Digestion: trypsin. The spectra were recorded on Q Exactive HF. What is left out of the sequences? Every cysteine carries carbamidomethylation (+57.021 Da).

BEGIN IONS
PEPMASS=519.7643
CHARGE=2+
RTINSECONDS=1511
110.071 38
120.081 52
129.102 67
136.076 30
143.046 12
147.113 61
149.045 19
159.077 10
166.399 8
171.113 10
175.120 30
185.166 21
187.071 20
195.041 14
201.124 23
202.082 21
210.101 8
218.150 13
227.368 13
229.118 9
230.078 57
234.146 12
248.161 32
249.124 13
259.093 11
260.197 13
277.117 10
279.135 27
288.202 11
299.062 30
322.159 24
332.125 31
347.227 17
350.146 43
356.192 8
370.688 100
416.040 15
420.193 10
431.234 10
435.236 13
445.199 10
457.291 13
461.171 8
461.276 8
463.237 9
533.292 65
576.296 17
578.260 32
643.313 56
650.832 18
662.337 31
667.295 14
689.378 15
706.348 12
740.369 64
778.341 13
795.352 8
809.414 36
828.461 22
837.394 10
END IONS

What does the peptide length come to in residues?
Peptide length = 9 residues.

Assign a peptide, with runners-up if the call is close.
1. (pyro)-QTHIDINSK (prob. 0.99)

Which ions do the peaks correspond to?
110.071 = immonium H, 129.102 = y1-H2O, 147.113 = y1, 234.146 = y2, 350.146 = b3, 435.236 = a4, 461.276 = y4, 463.237 = b4, 576.296 = y5, 578.260 = b5, 689.378 = y6, 809.414 = y7-NH3

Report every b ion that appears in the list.
b3, b4 and b5.

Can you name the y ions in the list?
y1, y2, y4, y5 and y6.